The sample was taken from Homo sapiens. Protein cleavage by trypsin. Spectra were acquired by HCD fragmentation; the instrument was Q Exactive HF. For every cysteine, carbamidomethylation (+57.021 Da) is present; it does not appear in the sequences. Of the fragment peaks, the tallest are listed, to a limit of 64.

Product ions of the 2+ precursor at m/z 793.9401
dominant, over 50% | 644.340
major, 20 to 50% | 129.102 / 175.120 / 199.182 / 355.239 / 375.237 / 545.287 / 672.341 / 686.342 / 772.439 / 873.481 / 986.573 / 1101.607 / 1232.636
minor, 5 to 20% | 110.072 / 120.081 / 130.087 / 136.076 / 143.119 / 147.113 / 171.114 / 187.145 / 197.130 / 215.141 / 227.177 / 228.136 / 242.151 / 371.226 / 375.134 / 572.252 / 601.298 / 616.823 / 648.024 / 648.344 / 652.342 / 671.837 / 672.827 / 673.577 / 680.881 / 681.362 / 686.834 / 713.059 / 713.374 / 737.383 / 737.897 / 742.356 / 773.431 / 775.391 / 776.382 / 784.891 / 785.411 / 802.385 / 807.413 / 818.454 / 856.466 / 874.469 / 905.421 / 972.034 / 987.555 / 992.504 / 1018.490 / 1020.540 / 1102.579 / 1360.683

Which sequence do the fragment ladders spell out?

Precursor (2+) at m/z 793.9401: neutral mass 1585.866 Da.

The y series is read from the C-terminus and starts from water plus a proton (19.018):
y1 175.120: +156.102 = R
y3 375.237: +200.117 = a gap consistent with L/I + S, or T + V
y? 644.340: +269.103 = a gap, left open
y? 772.439: +128.099 = K
y? 873.481: +101.042 = T
y? 986.573: +113.092 = L/I
y? 1101.607: +115.034 = D
y? 1232.636: +131.029 = M
y? 1360.683: +128.047 = Q
What remains between the final y ion and the whole peptide (MH+)? 226.19 = a gap, left open

b ladder as read from the N-terminus, with a proton (1.007) as the base:
b2 227.177: +226.170 = maybe L/I + L/I
b3 355.239: +128.062 = Q
b5 601.298: +246.059 = a gap consistent with D + M

From these steps alone: [gap 226.170]QMDLTK[gap 269.103][gap 200.117]R. Any L could be I.

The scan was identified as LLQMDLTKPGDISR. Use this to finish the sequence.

- LL: calculated 226.168, observed 226.170
- PGD: calculated 269.101, observed 269.103
- IS: calculated 200.116, observed 200.117
Whole peptide: calculated 1585.850 Da, measured 1585.866.

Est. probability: 99%
Peak labels: y1 = 175.120, internal LT-28 = 187.145, internal LT-18 = 197.130, a2 = 199.182, internal LT = 215.141, b2 = 227.177, internal LQ = 242.151, b3 = 355.239, internal QMD = 375.134, y3 = 375.237, b5 = 601.298, y11^2+ = 616.823, y6 = 644.340, y12-18^2+ = 671.837, y12-17^2+ = 672.341, y13^2+ = 737.383, y7 = 772.439, parent-17^2+ = 785.411, y8-17 = 856.466, y8 = 873.481, y9 = 986.573, y10 = 1101.607, y11 = 1232.636, y12 = 1360.683